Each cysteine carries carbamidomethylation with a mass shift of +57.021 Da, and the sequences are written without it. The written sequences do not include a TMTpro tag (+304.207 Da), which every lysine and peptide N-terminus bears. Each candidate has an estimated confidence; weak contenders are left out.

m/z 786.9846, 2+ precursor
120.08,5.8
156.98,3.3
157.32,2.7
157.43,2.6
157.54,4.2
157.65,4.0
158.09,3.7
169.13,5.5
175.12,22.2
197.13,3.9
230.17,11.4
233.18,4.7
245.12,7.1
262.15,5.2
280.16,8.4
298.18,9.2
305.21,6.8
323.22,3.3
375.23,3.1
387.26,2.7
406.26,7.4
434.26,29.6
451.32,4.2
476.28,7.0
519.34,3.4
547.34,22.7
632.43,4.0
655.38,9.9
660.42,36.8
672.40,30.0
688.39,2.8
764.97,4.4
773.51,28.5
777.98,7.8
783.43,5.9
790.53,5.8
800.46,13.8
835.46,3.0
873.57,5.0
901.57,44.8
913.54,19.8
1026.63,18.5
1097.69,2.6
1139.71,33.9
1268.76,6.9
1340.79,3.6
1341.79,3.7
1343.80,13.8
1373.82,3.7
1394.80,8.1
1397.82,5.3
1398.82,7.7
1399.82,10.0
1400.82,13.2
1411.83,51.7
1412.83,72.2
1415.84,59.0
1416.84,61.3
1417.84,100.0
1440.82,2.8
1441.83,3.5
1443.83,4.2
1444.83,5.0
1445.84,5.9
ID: ELLLQPVTISR (near certain)
Modifications: only the fixed ones
Formula: C65[13C]7H126N16[15N]2O20
Error: -1.6 ppm
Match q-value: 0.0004
Measured neutral mass: 1571.955 Da
Order not shown by the fragments: P6-V7
Peak labels:
y1 175.12
y2 262.15
y3 375.23
y4 476.28
y6 672.40
y7 800.46
y8 913.54
y9 1026.63
y10 1139.71
b1 434.26
b2 547.34
b3 660.42
b4 773.51
b5 901.57
b7 1097.69
y1-NH3 158.09
y2-NH3 245.12
y6-NH3 655.38
y7-NH3 783.43
a1 406.26
a2 519.34
a3 632.43
a5 873.57
prec-H2O 2+ 777.98
PV-CO internal 169.13
PV internal 197.13
PVT-H2O internal 280.16
PVT internal 298.18
tag ion 305.21

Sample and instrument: Sampled organism(s): Homo sapiens. The digestion used trypsin. The measurements used Orbitrap Exploris 480 as the mass spectrometer and HCD for fragmentation.